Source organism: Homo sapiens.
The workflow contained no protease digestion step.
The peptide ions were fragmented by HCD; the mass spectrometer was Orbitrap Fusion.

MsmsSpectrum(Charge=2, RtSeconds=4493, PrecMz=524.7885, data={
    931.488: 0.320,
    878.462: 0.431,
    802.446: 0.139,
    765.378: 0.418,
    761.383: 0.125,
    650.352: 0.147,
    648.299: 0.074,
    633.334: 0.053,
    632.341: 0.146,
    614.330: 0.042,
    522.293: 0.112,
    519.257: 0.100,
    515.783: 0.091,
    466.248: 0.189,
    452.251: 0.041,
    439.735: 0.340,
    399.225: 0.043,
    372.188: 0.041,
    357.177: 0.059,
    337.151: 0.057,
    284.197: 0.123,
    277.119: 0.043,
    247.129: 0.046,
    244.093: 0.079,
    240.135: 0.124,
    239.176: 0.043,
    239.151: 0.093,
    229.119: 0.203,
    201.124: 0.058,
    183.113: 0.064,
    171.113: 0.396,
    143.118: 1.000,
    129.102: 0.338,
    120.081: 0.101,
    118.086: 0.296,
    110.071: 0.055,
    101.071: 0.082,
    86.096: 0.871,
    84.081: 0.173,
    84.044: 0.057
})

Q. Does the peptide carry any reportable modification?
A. No, none.

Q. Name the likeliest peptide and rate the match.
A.
- GILDQKFEV: 99%

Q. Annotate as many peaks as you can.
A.
y1: 118.086
y2: 247.129
y4: 522.293
y5: 650.352
y6: 765.378
y7: 878.462
y7(2+): 439.735
b2: 171.113
b3: 284.197
b4: 399.225
b7: 802.446
b8: 931.488
b8(2+): 466.248
y2-H2O: 229.119
y5-H2O: 632.341
a2: 143.118
parent-H2O(2+): 515.783
int DQ: 244.093
int FE: 277.119
int LDQ: 357.177
int DQK: 372.188
int DQKF: 519.257
Imm-E-H2O: 84.044
Imm-K-NH3: 84.081
Imm-L/I: 86.096
Imm-Q: 101.071
Imm-F: 120.081

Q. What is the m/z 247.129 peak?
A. What appears at m/z 247.129 is y2, namely the last 2 residues (EV), charge 1+.

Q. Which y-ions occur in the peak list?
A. y1, y2, y4, y5, y6 and y7.

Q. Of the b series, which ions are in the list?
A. b2, b3, b4, b7 and b8.

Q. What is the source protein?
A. Peroxisomal acyl-coenzyme A oxidase 3 (ACOX3, O15254), residues 494 to 502.